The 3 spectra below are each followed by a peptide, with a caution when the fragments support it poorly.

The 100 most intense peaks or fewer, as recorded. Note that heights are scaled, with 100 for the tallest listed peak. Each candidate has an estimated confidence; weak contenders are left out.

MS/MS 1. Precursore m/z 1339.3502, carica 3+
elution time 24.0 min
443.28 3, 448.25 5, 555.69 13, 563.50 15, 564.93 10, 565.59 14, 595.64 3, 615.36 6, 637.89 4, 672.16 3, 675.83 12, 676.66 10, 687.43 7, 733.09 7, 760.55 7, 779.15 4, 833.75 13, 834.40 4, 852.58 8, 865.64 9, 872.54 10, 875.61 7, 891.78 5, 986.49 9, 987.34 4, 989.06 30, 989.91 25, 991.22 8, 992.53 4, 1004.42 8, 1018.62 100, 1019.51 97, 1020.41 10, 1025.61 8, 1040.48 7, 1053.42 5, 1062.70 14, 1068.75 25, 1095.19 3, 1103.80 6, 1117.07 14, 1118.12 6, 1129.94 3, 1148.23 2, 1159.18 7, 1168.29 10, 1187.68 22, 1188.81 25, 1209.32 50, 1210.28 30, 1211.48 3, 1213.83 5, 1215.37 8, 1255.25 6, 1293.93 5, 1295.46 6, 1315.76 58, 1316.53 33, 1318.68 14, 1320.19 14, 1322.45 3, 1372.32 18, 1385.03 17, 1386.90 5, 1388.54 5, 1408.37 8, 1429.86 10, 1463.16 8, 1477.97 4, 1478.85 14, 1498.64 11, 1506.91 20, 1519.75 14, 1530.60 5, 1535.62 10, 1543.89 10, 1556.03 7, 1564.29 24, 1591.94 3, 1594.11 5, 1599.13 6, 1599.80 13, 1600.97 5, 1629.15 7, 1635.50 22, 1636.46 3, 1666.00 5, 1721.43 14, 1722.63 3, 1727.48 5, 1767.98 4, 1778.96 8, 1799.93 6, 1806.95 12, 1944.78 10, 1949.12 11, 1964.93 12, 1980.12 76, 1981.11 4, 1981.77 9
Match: AQEAVVNGRPFSETLVEVLYNINEQLQTDDVDVPLT
Probability correct: 60%
Also possible: something else, probability 40%
Ion assignments:
1599.80  b15
1159.18  b21 2+
1949.12  b35 2+
1004.42  b10-H2O
1215.37  y11 or b22 2+
1600.97  b15 iso1

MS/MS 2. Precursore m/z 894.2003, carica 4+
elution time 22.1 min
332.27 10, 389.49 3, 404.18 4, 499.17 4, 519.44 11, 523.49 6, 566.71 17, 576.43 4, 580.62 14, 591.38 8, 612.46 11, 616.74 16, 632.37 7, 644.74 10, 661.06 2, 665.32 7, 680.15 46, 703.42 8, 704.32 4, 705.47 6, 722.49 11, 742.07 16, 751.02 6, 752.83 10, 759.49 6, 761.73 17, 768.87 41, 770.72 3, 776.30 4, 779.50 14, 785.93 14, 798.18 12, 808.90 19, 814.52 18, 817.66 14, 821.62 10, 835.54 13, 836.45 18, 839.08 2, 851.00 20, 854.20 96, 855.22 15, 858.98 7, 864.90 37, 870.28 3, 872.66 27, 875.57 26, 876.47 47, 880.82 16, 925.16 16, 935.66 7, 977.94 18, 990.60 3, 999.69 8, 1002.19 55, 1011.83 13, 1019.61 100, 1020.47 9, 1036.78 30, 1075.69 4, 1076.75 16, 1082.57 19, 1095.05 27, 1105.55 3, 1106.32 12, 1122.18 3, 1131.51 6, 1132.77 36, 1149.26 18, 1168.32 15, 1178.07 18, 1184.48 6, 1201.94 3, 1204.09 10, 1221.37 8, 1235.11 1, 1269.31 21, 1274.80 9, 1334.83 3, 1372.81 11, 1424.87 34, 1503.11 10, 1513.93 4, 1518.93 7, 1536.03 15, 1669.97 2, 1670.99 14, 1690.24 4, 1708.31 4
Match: QYFLGLEKGLAGSGN[Deamidated]PAYPGGPFFNPLGFGKDEK
Probability correct: 70%
Also possible: QYFLGLEKGLAGSGNPAYPGGPFFN[Deamidated]PLGFGKDEK, probability 10%; QYFLGLEKGLAGSGNPAYPGGPFFNPLGFGKDEK with an M+1 precursor, probability 10%
Species: Arabidopsis thaliana
Ion assignments for the first candidate:
854.20  y16 2+
935.66  y17 2+
1019.61  y19 2+
680.15  y19 3+
1076.75  y20 2+
1105.55  y21 2+
808.90  y24 3+
1269.31  y25 2+
851.00  b7
768.87  b15 2+
1011.83  b20 2+
1168.32  y23-H2O 2+
925.16  b18-H2O 2+
1518.93  b30-H2O 2+
1002.19  b20-H2O 2+ or y30-H2O 3+

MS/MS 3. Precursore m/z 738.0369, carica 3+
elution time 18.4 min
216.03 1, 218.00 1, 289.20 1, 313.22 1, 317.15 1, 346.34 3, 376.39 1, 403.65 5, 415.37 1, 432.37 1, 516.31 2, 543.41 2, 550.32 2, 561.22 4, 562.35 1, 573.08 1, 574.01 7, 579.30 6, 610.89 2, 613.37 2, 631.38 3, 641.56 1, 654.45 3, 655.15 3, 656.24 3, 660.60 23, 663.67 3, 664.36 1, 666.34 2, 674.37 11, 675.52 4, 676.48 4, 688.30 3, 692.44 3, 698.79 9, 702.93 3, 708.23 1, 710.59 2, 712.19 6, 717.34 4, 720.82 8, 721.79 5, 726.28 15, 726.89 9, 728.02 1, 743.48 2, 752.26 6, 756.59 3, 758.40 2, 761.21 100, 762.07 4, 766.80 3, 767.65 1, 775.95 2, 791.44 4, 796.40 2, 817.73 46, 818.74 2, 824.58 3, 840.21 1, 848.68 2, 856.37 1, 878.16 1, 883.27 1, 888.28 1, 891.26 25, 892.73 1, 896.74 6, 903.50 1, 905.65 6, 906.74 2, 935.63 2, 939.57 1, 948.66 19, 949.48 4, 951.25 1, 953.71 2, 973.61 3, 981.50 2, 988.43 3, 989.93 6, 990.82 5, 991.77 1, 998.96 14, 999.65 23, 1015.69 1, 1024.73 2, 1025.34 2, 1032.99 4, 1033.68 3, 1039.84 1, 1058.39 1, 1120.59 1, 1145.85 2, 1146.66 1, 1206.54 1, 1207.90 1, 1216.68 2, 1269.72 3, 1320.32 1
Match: TNTDFLPYN[Deamidated]GDGFKVQVPAK
Probability correct: 60%
Also possible: TNTDFLPYNGDGFKVQ[Deamidated]VPAK, probability 30%
Too few site-determining ions to place the modification firmly.
Species: Arabidopsis thaliana
Ion assignments for the first candidate:
973.61  y9
761.21  y14 2+
817.73  y15 2+
948.66  y17 2+
998.96  y18 2+
579.30  b5
692.44  b6
1033.68  b19 2+
660.60  y18-H2O 3+
561.22  b5-H2O
674.37  b6-H2O
698.79  y19-H2O 3+ or y19-NH3 3+
891.26  y16 2+ or b16-H2O 2+
562.35  b5-H2O iso1
675.52  b6-H2O iso1

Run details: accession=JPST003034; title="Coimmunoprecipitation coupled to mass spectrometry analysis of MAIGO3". Source organism: Arabidopsis thaliana. The study seeks proteins that interact with MAIGO3, a plant-specific ER transmembrane protein that stabilizes Golgi-associated ER exit sites in Arabidopsis. GFP-MAIGO3 was immunoprecipitated and co-purified proteins were identified by mass spectrometry. Enzymatic digestion was performed using trypsin. Note that the data were acquired on LTQ Orbitrap with CID fragmentation. Fragment tolerance: 0.5 m/z.